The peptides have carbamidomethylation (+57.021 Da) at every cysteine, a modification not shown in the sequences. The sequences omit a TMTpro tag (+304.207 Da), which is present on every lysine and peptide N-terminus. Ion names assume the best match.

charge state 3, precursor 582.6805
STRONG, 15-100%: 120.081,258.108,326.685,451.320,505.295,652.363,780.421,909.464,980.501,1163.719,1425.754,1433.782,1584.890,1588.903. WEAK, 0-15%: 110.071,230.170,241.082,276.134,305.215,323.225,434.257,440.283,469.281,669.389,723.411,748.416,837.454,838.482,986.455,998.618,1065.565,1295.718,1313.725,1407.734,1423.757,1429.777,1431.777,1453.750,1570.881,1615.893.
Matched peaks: nothing assigned
Sequence: none found
Precursor neutral mass: 1745.020 Da

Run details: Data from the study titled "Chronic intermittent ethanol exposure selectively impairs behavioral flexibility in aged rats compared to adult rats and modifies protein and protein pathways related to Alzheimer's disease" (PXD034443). In terms of species, the sample is from Rattus norvegicus. Recorded for this sample: material: hippocampus; time: aged (70 weeks old at start); tmt mix: ethanol gavage and water gavage rats; fraction: 2. The protease used was trypsin. Acquisition instrument: Q Exactive HF.